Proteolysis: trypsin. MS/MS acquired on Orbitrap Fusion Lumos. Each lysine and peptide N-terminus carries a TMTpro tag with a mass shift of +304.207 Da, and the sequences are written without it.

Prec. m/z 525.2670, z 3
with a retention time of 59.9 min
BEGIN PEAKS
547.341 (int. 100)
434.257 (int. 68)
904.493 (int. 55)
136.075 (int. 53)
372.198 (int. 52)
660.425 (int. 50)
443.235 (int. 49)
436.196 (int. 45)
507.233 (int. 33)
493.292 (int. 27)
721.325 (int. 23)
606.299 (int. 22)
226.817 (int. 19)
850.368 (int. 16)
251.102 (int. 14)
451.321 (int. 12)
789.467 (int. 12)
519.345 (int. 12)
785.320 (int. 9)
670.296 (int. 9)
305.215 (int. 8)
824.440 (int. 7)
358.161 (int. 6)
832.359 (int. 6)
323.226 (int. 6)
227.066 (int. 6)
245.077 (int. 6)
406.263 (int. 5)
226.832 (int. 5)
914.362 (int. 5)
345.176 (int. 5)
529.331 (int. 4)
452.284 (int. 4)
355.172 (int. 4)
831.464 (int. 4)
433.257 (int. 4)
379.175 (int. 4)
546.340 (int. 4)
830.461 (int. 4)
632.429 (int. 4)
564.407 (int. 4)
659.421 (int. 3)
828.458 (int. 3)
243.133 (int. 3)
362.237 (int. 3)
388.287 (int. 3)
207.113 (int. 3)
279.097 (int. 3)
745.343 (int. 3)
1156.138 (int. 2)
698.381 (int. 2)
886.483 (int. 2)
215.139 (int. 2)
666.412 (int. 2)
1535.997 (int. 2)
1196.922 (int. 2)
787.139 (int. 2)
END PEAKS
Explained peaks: y(3) = 379.175 | y(4) = 436.196 | y(5) = 507.233 | y(6) = 670.296 | y(7) = 785.320 | y(8) = 914.362 | b(1) = 434.257 | b(2) = 547.341 | b(3) = 660.425 | b(4) = 789.467 | b(5) = 904.493 | y(4)-CH4SO = 372.198 | y(5)-CH4SO = 443.235 | y(6)-CH4SO = 606.299 | y(7)-CH4SO = 721.325 | y(8)-CH4SO = 850.368 | b(2)-H2O = 529.331 | b(5)-H2O = 886.483 | a(1) = 406.263 | a(2) = 519.345 | a(3) = 632.429 | internal LE-CO = 215.139 | internal ED-H2O = 227.066 | internal LE = 243.133 | internal ED = 245.077 | internal DY-CO = 251.102 | internal DY = 279.097 | internal LED = 358.161 | Imm-Y = 136.075 | tag ion = 305.215
Possible peptides: {"EILEDYAGGM[Oxidation]R": 0.99}
Elemental formula: C61[13C]7H109N15[15N]2O23S
Calculated mass: 1572.7778 Da
Matched intensity: 82%
Backbone bonds with an ion: 8 of 10
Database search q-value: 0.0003